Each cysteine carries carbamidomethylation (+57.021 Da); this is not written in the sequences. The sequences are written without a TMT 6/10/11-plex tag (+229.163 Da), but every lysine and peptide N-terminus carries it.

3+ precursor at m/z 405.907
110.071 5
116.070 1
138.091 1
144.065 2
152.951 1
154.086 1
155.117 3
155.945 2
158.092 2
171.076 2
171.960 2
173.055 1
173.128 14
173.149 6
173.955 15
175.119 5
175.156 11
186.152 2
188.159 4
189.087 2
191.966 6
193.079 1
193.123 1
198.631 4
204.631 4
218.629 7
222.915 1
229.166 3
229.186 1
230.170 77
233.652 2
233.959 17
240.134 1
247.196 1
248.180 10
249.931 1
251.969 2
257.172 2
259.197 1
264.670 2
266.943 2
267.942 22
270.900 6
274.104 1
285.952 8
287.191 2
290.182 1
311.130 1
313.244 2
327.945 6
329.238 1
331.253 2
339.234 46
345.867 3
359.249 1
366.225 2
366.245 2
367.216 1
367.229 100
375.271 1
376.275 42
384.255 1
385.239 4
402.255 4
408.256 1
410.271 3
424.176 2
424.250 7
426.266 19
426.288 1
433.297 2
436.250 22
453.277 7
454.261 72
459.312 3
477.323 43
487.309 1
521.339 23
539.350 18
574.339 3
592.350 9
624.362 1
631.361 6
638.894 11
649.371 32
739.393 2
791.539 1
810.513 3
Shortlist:
1. HSIGDTK 99%
Modifications: only the fixed ones
Elemental formula: C47[13C]8H92N12[15N]2O16
Theoretical neutral mass: 1214.7025 Da
Matched intensity: 65%
Bonds covered: 6 of 6
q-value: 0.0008
Species: Mus musculus
Neutral mass: 1214.699 Da
Stretches of unproven order: none
Fragment matches: y1+ = 376.275, y2+ = 477.323, y3+ = 592.350, y4+ = 649.371, b1+ = 367.229, b2+ = 454.261, b4+ = 624.362, b5+ = 739.393, y1-NH3+ = 359.249, y2-H2O+ = 459.312, y3-H2O+ = 574.339, y4-H2O+ = 631.361, b2-H2O+ = 436.250, b2-H2O++ = 218.629, a1+ = 339.234, a2+ = 426.266, a3+ = 539.350, int GD = 173.055, int GDT = 274.104, Imm-H = 110.071, whole tag = 230.170

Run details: Sample source (organism): Mus musculus. Experimental condition: strain: C57BL/6J; genotype: wild type. The proteins were cleaved with trypsin. MS instrument: Orbitrap Fusion Lumos.